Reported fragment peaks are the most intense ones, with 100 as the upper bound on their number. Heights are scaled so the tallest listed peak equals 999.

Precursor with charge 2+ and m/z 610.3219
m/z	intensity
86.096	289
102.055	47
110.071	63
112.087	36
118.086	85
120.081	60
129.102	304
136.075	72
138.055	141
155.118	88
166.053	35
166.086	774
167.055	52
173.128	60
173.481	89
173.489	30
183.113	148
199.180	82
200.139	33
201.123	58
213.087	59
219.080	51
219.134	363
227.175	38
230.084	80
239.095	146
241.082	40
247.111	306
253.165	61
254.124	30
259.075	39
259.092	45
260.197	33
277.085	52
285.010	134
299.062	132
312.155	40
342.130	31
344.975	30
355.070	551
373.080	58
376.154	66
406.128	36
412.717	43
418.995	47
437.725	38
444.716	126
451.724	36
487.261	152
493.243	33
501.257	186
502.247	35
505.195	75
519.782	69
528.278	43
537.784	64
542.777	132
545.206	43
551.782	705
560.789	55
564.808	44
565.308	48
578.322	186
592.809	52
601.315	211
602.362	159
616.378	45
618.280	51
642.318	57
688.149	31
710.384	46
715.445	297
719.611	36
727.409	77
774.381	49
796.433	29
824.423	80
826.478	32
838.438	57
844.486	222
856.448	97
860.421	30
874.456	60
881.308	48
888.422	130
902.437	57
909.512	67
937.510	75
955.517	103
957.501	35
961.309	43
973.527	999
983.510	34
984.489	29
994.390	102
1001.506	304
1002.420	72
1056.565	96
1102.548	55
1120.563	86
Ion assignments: y8 973.527, b9^2 551.782, y2 219.134, b2 247.111, b8 1001.506, y6 715.445, immonium L/I 86.096, y7 844.486, p-18^2 601.315, p-64^2 578.322, b8^2 501.257, y5 602.362, b2-64 183.113, b9-18^2 542.777, b7 888.422, b7^2 444.716, y8-18 955.517, y9-64 1056.565, y9 1120.563, y1 118.086, b7-64 824.423, b8-64 937.510, b4 505.195, b3 376.154, y2-18 201.123, b9 1102.548, y9^2 560.789, int. M[Oxidation]E 277.085, b5 618.280, b6 774.381, immonium E 102.055, b6-64 710.384, int. EE 259.092, int. EEIR 528.278, b3-64 312.155, int. EE-18 241.082, int. M[Oxidation]E-18 259.075, int. M[Oxidation]EE 406.128, immonium R-17 112.087, y7-18 826.478, b8-17 984.489
Ranking: {"VM[Oxidation]EEIRNLTV": 0.99}
Molecular formula: C51H90N14O18S
Calculated monoisotopic mass: 1218.6278 Da
Error: +1.2 ppm
Bonds covered: 9 of 9
Protein match: Nuclear transcription factor Y subunit gamma (NFYC, Q13952)
Protein's organism: Homo sapiens
Stretches of unproven order: none

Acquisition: The specimen is from Homo sapiens. Undigested sample; no protease applied. The fragmentation method was HCD, and the measurements were made on Orbitrap Fusion.